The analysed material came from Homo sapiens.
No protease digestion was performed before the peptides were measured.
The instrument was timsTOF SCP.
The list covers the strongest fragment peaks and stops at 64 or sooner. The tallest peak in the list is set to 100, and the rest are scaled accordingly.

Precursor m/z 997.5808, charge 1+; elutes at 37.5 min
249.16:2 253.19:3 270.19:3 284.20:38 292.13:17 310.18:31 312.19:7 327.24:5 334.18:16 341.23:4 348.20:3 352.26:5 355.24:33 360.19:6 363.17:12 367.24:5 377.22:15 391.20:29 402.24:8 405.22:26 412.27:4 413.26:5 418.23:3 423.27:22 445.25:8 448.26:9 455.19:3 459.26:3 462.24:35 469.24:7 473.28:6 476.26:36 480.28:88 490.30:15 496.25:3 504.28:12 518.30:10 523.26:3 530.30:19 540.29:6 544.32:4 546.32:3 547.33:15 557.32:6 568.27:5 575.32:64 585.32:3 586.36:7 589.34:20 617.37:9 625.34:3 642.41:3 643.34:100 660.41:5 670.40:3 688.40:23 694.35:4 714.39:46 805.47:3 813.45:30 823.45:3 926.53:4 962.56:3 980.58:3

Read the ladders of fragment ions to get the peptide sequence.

From precursor m/z 997.5808 and charge 1+, the neutral mass comes to 996.574 Da.

We read the y series from the C-terminus, starting from water plus a proton (19.018):
y2 310.18: +291.16 = possibly K + Y (order not shown)
y3 423.27: +113.09 = L/I
y4 480.28: +57.01 = G
y5 643.34: +163.06 = Y
y6 714.39: +71.05 = A
y7 813.45: +99.06 = V
y8 926.53: +113.08 = L/I
How far from the last y ion to MH+? 71.05 = A

From the N-terminus, the b series, with one proton (1.007) as its origin:
b(n) 284.20: +283.19 = an open gap
b(n) 355.24: +71.04 = A
b(n) 518.30: +163.06 = Y
b(n) 575.32: +57.02 = G
b(n) 688.40: +113.08 = L/I
What remains between the final b ion and the whole peptide (MH+, less water)? 291.17 = possibly K + Y (order not shown)

From these steps alone: ALVAYGL[291.16 Da]. Mass does not tell L from I, so L stands for either.

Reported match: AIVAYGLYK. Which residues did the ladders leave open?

Gap 291.16 -> YK (291.158)
Calculated mass 996.564 Da; observed 996.574 Da.

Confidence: 98%
Assignments:
m/z 310.18: y2
m/z 423.27: y3
m/z 480.28: y4
m/z 643.34: y5
m/z 714.39: y6
m/z 813.45: y7
m/z 926.53: y8
m/z 284.20: b3
m/z 355.24: b4
m/z 518.30: b5
m/z 575.32: b6
m/z 688.40: b7
m/z 557.32: b6-H2O
m/z 670.40: b7-H2O
m/z 327.24: a4
m/z 490.30: a5
m/z 547.33: a6
m/z 660.41: a7
m/z 292.13: internal AYG
m/z 334.18: internal VAY
m/z 391.20: internal VAYG
m/z 405.22: internal AYGL